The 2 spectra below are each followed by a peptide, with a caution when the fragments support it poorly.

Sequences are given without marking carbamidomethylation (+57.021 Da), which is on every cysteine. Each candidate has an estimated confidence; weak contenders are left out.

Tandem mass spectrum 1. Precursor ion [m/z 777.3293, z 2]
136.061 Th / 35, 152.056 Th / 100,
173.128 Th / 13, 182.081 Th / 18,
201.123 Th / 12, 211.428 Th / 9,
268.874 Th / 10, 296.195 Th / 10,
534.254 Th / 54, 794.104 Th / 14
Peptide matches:
- LSLEGDHS(ph)TPPSAY - very low
- LSLEGDHST(ph)PPSAY - very low
Measured neutral mass: 1552.644 Da
Fragment matches (best match):
ion	m/z
y(5)	534.254
y(1)	182.081
a(2)	173.128
b(2)	201.123
b(3)-H2O	296.195

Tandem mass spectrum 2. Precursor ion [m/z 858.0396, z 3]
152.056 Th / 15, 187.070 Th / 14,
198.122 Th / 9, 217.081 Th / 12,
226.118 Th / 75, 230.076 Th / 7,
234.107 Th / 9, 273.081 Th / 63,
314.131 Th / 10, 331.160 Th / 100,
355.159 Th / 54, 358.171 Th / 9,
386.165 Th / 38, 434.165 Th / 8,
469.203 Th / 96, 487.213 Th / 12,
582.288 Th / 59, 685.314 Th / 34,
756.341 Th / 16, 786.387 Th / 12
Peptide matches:
- (carb)-DNLTLWTADNAGEEGGEAPQEPQS - low
Measured neutral mass: 2571.097 Da
Fragment matches:
ion	m/z
y(3)	331.160
b(4)-H2O	469.203
internal PQ	226.118
b(2)	273.081
b(5)-H2O	582.288
internal PQE	355.159
b(3)	386.165
y(6)	685.314
y(7)	756.341
internal AD	187.070
b(4)	487.213
y(2)-NH3	217.081
y(3)-NH3	314.131
internal PQ-CO	198.122
a(3)	358.171
y(2)	234.107
internal DN	230.076

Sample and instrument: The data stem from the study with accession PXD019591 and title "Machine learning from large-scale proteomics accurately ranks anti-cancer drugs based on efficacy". Sample organism: Homo sapiens. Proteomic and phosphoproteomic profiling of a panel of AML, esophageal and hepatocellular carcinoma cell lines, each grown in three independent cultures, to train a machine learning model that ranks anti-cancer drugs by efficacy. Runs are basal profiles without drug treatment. Conditions of this sample: material: cancer cell line. The protein sample was treated with trypsin for digestion. Instrument for these spectra: Q Exactive Plus.